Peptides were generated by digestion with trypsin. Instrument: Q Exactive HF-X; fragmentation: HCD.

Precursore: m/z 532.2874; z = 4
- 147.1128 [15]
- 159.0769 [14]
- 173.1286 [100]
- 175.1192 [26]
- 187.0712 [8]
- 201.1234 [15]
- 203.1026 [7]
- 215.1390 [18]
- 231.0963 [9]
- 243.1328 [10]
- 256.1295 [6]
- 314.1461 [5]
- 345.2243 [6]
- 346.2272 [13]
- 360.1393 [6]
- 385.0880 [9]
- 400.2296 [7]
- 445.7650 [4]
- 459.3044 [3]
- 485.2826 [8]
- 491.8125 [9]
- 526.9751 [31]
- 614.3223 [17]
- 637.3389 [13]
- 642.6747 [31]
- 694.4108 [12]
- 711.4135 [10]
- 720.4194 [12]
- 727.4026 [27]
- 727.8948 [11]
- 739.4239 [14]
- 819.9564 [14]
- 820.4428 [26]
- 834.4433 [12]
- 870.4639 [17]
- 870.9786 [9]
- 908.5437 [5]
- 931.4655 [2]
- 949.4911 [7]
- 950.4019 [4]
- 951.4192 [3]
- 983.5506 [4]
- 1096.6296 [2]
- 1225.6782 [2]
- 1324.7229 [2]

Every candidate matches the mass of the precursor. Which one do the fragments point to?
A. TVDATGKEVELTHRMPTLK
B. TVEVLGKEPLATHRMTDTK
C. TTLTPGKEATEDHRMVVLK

Result: A, TVDATGKEVELTHRMPTLK. The counts of b and y ions that match are 10 for A, 3 for B and 3 for C.

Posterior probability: 99%
Fragment annotation: 147.1128 [y1]; 173.1286 [a2]; 201.1234 [b2]; 642.6747 [y17 3+]; 727.4026 [y12 2+]; 819.9564 [y14 2+]; 870.4639 [y15 2+]; 983.5506 [y8]; 1096.6296 [y9]; 1225.6782 [y10]; 1324.7229 [y11]